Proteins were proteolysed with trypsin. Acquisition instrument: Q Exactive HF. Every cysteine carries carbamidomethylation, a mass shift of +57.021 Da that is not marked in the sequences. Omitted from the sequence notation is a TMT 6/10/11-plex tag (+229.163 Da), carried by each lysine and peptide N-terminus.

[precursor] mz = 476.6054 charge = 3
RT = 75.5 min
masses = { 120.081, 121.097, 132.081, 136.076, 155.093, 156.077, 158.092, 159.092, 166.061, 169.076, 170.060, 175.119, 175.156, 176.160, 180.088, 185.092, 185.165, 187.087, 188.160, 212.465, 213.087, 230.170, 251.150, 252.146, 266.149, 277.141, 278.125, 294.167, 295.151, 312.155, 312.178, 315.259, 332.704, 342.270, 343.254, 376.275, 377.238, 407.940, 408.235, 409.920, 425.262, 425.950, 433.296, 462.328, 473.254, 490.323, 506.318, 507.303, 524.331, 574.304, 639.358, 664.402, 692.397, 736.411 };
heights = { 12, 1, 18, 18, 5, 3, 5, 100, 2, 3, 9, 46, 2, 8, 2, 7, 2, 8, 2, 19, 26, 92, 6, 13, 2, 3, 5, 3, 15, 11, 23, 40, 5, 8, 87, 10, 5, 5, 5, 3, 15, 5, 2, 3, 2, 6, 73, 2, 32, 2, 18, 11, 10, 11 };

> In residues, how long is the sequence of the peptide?
Peptide length = 9 residues.

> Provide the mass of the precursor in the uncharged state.
The m/z less the proton mass (1.00728), all multiplied by 3, is 1426.794 Da.

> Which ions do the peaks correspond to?
ion	m/z
y1 +R	175.12
y2 +H	312.18
y3 +I	425.26
y4 +V	524.33
y5 +D	639.36
y6 +P	736.41
b1 +I	343.25
b2 +Y	506.32
b3 +W	692.40
y1-NH3	158.09
y2-H2O	294.17
y2-NH3	295.15
y3-NH3	408.24
y4-NH3	507.30
a1	315.26
a3	664.40
int(PD-CO)	185.09
int(PD)	213.09
int(IH)	251.15
int(PDV)	312.16
imm. Y	136.08
imm. W	159.09
tag ion	230.17

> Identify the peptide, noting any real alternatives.
IYWPDVIHR
Conf.: 99%

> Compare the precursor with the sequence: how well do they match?
The theoretical value, m/z 476.6047, yields a relative error of +1.4 ppm.

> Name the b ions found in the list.
b1, b2 and b3.

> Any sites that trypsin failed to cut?
Zero missed sites.